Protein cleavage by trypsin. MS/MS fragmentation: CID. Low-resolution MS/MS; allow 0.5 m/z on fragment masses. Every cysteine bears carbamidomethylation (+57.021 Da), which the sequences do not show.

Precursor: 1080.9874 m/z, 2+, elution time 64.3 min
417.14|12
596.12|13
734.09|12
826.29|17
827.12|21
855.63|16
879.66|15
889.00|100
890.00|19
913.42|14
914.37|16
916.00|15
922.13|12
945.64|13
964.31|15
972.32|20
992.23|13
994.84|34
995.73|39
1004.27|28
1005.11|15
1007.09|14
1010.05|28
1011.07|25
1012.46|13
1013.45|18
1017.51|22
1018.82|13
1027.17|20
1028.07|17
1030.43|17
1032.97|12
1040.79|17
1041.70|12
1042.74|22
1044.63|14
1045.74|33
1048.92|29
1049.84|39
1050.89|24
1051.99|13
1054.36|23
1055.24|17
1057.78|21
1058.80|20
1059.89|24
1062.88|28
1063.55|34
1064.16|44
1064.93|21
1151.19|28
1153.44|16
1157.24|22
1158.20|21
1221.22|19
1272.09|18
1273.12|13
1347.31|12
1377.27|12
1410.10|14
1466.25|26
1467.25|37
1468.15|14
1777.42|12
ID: GDYFLVGHDFPSYMDAQAK [0.99]
Mods: none
Formula: C99H137N23O30S
Error: -0.9 ppm
Bond coverage: 9 of 18
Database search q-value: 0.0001
Fragment annotation:
889.00,b_8
994.84,y_17^2+
1010.05,y_9
1004.27,b_9
1151.19,b_10
1466.25,y_13
1157.24,y_10
972.32,b_17^2+
890.00,b_8 M+1
1272.09,y_11
826.29,y_7
1005.11,b_9 M+1
992.23,y_9-18
596.12,b_5
1273.12,y_11 M+1
417.14,y_4
734.09,b_7-18